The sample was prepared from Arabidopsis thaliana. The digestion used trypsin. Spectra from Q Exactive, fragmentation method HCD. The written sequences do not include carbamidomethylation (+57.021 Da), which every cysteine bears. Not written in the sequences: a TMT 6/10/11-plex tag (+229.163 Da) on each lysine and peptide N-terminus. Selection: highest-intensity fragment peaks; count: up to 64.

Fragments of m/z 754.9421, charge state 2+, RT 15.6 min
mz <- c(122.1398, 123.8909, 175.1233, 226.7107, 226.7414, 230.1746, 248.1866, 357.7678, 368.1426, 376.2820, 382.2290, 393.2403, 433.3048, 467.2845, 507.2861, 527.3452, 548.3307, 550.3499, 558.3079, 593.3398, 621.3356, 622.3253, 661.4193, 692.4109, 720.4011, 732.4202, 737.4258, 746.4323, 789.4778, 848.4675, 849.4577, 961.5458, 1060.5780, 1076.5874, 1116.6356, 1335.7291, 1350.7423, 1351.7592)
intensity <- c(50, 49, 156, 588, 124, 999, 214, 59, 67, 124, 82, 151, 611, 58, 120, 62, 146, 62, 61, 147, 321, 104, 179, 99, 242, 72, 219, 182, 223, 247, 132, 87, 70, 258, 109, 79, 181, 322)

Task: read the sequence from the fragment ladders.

The precursor is at m/z 754.9421, its charge is 2+, and its neutral mass is 1507.870 Da.

y ions: C-terminus first, starting mass water plus a proton (19.018):
y1 376.2820: +357.2642 = K(+229.16)
y2 433.3048: +57.0228 = G
y3 548.3307: +115.0259 = D
y4 661.4193: +113.0886 = L/I
y5 789.4778: +128.0585 = Q
y 1116.6356: +327.1578 = a gap of unknown composition
Gap between the last y ion and the whole peptide (MH+): 392.24 = Y with the terminal +229.16

b ladder from the N-terminus, baseline proton = 1.007:
b1 393.2403: +392.2330 = Y with the terminal +229.16
b2 507.2861: +114.0458 = N
b3 621.3356: +114.0495 = N
b4 720.4011: +99.0655 = V
b5 848.4675: +128.0664 = Q
b6 961.5458: +113.0783 = L/I
b7 1076.5874: +115.0416 = D
(MH+ - H2O) less the final b ion: 414.28 = tentatively G + K(+229.16), order unknown

YNNVQLDGK is the matched peptide, and its calculated mass is 1507.840 Da. Caveat: nothing in these steps tells L from I.

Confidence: almost certain, 99%
Assigned peaks: 230.1746 (tag ion), 376.2820 (y1), 393.2403 (b1), 433.3048 (y2), 507.2861 (b2), 548.3307 (y3), 593.3398 (a3), 621.3356 (b3), 661.4193 (y4), 692.4109 (a4), 720.4011 (b4), 746.4323 (precursor-NH3++), 789.4778 (y5), 848.4675 (b5), 849.4577 (b5 isotope), 961.5458 (b6), 1076.5874 (b7), 1116.6356 (y8)